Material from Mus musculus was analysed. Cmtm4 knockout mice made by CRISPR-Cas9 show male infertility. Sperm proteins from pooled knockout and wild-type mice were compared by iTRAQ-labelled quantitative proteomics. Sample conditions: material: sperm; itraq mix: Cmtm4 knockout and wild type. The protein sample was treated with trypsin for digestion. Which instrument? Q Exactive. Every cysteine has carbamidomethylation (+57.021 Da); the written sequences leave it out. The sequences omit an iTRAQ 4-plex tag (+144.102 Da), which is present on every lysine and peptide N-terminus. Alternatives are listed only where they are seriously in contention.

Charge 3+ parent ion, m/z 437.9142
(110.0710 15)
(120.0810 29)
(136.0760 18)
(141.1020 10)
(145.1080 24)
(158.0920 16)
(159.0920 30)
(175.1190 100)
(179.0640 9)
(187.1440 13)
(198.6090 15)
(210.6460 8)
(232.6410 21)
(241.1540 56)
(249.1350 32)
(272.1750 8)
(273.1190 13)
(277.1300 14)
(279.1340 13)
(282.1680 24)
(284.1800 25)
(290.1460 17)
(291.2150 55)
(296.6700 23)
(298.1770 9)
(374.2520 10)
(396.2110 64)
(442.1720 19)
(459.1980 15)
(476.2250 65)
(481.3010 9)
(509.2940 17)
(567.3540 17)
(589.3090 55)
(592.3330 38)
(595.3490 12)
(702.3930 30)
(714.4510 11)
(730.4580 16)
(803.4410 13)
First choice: HNITLLWDR
ID confidence: high
Modified residues: only the fixed ones
Molecular formula: C57[13C]3H94N17[15N]O15
Calculated monoisotopic mass: 1310.7217 Da
Backbone bonds with an ion: 8 of 8
Residues whose order the peaks leave open: none
Fragment assignments:
(110.0710 15) "imm(H)"
(120.0810 29) "none"
(136.0760 18) "none"
(141.1020 10) "none"
(145.1080 24) "intact tag"
(158.0920 16) "y1-NH3"
(159.0920 30) "imm(W)"
(175.1190 100) "y1"
(179.0640 9) "none"
(187.1440 13) "none"
(198.6090 15) "b2^2"
(210.6460 8) "none"
(232.6410 21) "none"
(241.1540 56) "none"
(249.1350 32) "none"
(272.1750 8) "none"
(273.1190 13) "y2-NH3"
(277.1300 14) "none"
(279.1340 13) "none"
(282.1680 24) "b1"
(284.1800 25) "none"
(290.1460 17) "y2"
(291.2150 55) "none"
(296.6700 23) "b4-H2O^2"
(298.1770 9) "none"
(374.2520 10) "none"
(396.2110 64) "b2"
(442.1720 19) "none"
(459.1980 15) "y3-NH3"
(476.2250 65) "y3"
(481.3010 9) "a3"
(509.2940 17) "b3"
(567.3540 17) "none"
(589.3090 55) "y4"
(592.3330 38) "b4-H2O"
(595.3490 12) "none"
(702.3930 30) "y5"
(714.4510 11) "none"
(730.4580 16) "none"
(803.4410 13) "y6"